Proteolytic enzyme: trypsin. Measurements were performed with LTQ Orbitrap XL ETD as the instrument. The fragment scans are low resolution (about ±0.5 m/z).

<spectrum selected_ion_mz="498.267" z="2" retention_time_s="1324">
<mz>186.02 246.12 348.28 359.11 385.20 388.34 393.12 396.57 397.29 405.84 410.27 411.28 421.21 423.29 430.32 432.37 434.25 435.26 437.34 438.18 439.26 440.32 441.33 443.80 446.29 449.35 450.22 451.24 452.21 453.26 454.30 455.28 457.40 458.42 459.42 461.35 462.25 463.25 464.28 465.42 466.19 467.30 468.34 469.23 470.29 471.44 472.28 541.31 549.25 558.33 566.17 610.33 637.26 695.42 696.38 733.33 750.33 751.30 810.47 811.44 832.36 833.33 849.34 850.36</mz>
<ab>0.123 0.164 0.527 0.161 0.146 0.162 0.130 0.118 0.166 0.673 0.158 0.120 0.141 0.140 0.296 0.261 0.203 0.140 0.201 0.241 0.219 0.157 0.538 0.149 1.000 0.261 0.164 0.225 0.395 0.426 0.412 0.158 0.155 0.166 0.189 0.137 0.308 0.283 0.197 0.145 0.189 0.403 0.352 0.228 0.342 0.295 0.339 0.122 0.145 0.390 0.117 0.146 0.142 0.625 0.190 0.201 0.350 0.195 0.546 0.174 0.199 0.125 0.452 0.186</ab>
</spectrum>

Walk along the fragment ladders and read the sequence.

Neutral precursor mass: 994.519 Da, from m/z 498.267 at charge 2+.

The y ladder begins at 19.018 (water plus a proton) and is read from the C-terminus:
y2 246.12: +227.10 = possibly A + R, or K/Q + V, or L/I + N (order not shown)
y4 430.32: +184.20 = possibly A + L/I, or P + S (order not shown)
y5 558.33: +128.01 = K/Q
y6 695.42: +137.09 = H
y7 810.47: +115.05 = D
MH+ minus the last y ion: 185.06 = possibly A + N, or G + K/Q (order not shown)

b ladder from the N-terminus, baseline proton = 1.007:
b2 186.02: +185.01 = possibly A + N, or G + K/Q (order not shown)
b4 438.18: +252.16 = possibly D + H (order not shown)
b5 566.17: +127.99 = K/Q
b6 637.26: +71.09 = A
b7 750.33: +113.07 = L/I
b8 849.34: +99.01 = V
What is left from the last b ion to MH+ less water: 128.18 = K/Q

Result: {185.01}DH(K/Q)ALV(K/Q), incomplete where a mass is shown. Mass does not tell L from I, so L stands for either.

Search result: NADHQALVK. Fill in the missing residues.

185.01 = NA (calculated 185.080)
Whole peptide: calculated 994.520 Da, measured 994.519.

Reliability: 99%
Fragment matches:
| m/z | ion |
|---|---|
| 186.02 | b2 |
| 246.12 | y2 |
| 348.28 | y6^2 |
| 405.84 | y7^2 |
| 430.32 | y4 |
| 438.18 | b4 |
| 441.33 | y8^2 |
| 541.31 | y5-NH3 |
| 549.25 | b5-NH3 |
| 558.33 | y5 |
| 566.17 | b5 |
| 637.26 | b6 |
| 695.42 | y6 |
| 696.38 | y6 13C |
| 733.33 | b7-NH3 |
| 750.33 | b7 |
| 751.30 | b7 13C |
| 810.47 | y7 |
| 811.44 | y7 13C |
| 832.36 | b8-NH3 |
| 833.33 | b8-NH3 13C |
| 849.34 | b8 |
| 850.36 | b8 13C |